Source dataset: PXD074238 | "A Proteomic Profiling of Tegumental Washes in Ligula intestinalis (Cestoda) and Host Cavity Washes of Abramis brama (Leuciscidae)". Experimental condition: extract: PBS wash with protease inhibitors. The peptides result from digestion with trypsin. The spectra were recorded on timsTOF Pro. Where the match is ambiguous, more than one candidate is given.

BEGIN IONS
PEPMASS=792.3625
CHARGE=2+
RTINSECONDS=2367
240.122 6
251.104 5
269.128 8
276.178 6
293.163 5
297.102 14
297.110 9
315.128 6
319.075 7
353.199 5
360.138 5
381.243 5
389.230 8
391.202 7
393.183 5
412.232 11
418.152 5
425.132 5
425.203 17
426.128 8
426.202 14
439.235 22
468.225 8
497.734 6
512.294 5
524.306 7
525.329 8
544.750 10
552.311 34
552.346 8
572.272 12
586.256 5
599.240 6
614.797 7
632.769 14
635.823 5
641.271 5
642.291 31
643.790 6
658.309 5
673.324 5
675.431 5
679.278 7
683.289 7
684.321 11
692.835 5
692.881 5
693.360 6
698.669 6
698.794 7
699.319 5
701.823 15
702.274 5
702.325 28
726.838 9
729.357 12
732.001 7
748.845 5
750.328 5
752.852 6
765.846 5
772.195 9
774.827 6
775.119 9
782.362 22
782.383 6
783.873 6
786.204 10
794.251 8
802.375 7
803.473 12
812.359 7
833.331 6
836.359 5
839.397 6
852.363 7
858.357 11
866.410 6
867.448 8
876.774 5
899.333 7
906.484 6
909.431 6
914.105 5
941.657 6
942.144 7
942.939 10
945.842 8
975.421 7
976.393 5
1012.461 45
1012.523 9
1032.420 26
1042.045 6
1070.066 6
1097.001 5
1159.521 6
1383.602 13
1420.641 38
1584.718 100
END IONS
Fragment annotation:
y2 297.110
y3 425.203
y4 572.272
y6 802.375
y8 1032.420
y11 1383.602
y12^2 748.845
b4 439.235
b5 552.311
b7 782.362
b9 1012.461
b10 1159.521
b12^2 701.823
y10-H2O^2 632.769
y11-H2O^2 683.289
b9-H2O^2 497.734
b12-H2O^2 692.835
Peptide call: SLTHLDDTEFKDY, probability 99%
Molecular formula: C70H102N16O26
Theoretical neutral mass: 1582.7151 Da
Intensity explained: 26%
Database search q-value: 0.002
Peptide ends: one end was not made by the enzyme
Order not fixed by the main ion series: T3-H4, T8-E9